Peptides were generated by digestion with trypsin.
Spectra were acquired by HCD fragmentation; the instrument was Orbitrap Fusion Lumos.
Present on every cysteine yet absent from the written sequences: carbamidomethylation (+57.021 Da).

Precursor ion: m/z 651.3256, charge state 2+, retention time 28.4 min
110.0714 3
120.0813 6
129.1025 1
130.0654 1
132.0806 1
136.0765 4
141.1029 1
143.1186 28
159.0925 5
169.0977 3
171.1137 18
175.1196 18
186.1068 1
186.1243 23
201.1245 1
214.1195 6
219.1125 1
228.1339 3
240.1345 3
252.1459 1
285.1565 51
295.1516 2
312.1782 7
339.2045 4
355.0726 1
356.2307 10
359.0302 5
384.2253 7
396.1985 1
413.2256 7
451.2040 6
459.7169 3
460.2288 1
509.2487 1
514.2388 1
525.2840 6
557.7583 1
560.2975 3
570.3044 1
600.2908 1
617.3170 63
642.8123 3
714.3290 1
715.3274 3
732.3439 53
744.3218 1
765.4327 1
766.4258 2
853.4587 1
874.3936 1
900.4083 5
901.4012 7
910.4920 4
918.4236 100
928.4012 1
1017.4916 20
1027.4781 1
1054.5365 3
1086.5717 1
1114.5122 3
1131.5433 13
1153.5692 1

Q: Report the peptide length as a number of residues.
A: Residue count: 11.

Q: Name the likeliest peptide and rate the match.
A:
* GLNVWDGFTHR, probability 99%

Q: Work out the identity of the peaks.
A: 110.0714: immonium H, 120.0813: immonium F, 143.1186: a2, 159.0925: immonium W, 171.1137: b2, 175.1196: y1, 186.1243: NV-CO internal, 214.1195: NV internal, 228.1339: LN internal, 285.1565: b3, 295.1516: y2-NH3, 312.1782: y2, 356.2307: a4, 384.2253: b4, 396.1985: y3-NH3, 413.2256: y3, 451.2040: y7-NH3(2+), 459.7169: y7(2+), 509.2487: y8(2+), 557.7583: y9-NH3(2+), 560.2975: y4, 570.3044: b5, 600.2908: y5-NH3, 617.3170: y5, 642.8123: p-NH3(2+), 714.3290: y6-H2O, 732.3439: y6, 900.4083: y7-H2O, 901.4012: y7-NH3, 918.4236: y7, 1017.4916: y8, 1114.5122: y9-NH3, 1131.5433: y9

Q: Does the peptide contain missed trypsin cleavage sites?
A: Zero missed sites.

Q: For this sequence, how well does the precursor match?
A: Using the theoretical m/z of 651.3229, one obtains an error of +4.1 ppm.

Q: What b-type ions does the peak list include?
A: b2, b3, b4 and b5.

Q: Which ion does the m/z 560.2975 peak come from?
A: That's y4 at m/z 560.2975, in other words the last 4 residues (FTHR), charge 1+.